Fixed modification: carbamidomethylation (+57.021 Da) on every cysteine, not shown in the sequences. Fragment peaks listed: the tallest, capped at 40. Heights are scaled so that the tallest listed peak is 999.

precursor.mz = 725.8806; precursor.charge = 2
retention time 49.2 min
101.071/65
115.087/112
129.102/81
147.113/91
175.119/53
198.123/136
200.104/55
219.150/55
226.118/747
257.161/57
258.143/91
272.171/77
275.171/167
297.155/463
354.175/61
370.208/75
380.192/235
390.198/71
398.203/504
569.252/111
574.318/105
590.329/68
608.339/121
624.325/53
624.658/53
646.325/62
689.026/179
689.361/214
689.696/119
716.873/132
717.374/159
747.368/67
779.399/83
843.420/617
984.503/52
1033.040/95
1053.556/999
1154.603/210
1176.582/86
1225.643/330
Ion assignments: {"1053.556": "y10", "226.118": "b2", "843.420": "y8", "398.203": "b4", "297.155": "b3", "1225.643": "y12", "380.192": "b4-H2O", "1154.603": "y11", "275.171": "y2", "717.374": "prec-H2O^2 isotope", "198.123": "a2", "716.873": "prec-H2O^2", "608.339": "b6", "569.252": "int(PGDALD)", "574.318": "y5", "258.143": "y2-NH3", "147.113": "y1", "1176.582": "b12", "129.102": "y1-H2O", "370.208": "a4", "390.198": "y3", "590.329": "b6-H2O", "101.071": "immonium Q", "257.161": "y2-H2O", "200.104": "int(QA)"}
Best match: PQATPLPGDALDQK 0.99
Monoisotopic mass: 1449.7464 Da
Error: +0.2 ppm
Intensity explained: 81%
Backbone bonds with an ion: 8 of 13
Source protein: Ras-responsive element-binding protein 1 (RREB1, Q92766)

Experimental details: The sample originates from Homo sapiens. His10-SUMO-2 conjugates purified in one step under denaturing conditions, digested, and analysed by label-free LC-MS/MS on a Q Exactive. Sample details: strain: U2OS; treatment: hydroxyurea; time: 2 h; extract: His10-SUMO-2 conjugate purification (denaturing). Protease: trypsin. The method of fragmentation was HCD.